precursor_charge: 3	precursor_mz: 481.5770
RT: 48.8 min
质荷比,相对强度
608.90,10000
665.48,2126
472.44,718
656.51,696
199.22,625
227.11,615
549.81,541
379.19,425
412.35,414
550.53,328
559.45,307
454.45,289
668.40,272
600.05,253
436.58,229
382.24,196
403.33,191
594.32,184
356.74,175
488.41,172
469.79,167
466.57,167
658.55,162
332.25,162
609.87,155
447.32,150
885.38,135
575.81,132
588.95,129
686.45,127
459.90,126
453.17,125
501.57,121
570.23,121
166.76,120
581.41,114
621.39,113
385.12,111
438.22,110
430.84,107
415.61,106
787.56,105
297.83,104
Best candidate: ILSQEDYFDK[Carbamidomethyl]K (confidence 65%) / ILSQEDYFDKK[Carbamidomethyl] (confidence 5%)
These differ only in where the modification sits.
Fragment matches for the first candidate: y5^2+ (379.19); y6^2+ +D (436.58); y9^2+ +SQE (608.90); y10^2+ +L (665.48); b2 +IL (227.11); y10-H2O^2+ (656.51); b6-H2O (668.40); a2 (199.22)

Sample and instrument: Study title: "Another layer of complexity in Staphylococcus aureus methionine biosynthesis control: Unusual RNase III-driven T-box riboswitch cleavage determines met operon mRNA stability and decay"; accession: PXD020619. organism=Staphylococcus aureus subsp. aureus str. Newman. Conditions of this sample: strain: Newman; material: cells; medium: chemically defined medium without methionine; treatment: methionine addition after methionine deprivation; dose: 10 mM methionine; time: 240 min after methionine addition; method: Orbitrap Elite, label-free. Protease for the digest: trypsin. Fragment ions were generated by CID. Fragment m/z values are accurate only to about 0.5.